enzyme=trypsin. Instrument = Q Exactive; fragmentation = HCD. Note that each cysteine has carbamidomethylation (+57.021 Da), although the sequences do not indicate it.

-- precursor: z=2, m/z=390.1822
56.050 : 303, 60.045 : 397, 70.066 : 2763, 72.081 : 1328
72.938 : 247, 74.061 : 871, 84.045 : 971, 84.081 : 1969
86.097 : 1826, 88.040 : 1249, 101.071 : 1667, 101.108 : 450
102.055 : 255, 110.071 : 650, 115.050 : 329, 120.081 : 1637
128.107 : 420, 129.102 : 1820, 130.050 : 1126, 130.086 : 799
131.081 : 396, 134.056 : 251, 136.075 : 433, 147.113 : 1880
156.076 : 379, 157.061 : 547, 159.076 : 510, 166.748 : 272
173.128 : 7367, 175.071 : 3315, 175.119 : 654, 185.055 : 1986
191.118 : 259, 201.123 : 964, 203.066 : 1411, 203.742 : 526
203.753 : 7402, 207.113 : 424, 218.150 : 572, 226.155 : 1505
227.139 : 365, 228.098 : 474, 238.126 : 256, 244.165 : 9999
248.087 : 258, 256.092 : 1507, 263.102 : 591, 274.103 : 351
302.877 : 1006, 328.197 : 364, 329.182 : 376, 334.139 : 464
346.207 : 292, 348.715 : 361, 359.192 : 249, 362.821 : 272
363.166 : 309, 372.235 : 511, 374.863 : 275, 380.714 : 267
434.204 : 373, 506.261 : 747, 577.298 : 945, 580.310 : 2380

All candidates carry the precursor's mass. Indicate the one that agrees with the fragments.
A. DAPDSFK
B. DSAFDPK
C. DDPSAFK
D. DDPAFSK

B, DSAFDPK. The counts of b and y ions that match are 1 for A, 7 for B, 1 for C and 1 for D.

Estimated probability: 98%
Annotation:
244.165 y2
175.071 a2
70.066 imm P
185.055 b2-H2O
84.081 imm K-NH3
147.113 y1
129.102 y1-H2O
120.081 imm F
256.092 b3-H2O
226.155 y2-H2O
203.066 b2
88.040 a1
577.298 y5
130.086 y1-NH3
506.261 y4
334.139 int AFD
101.108 imm K
60.045 imm S
227.139 y2-NH3
274.103 b3
359.192 y3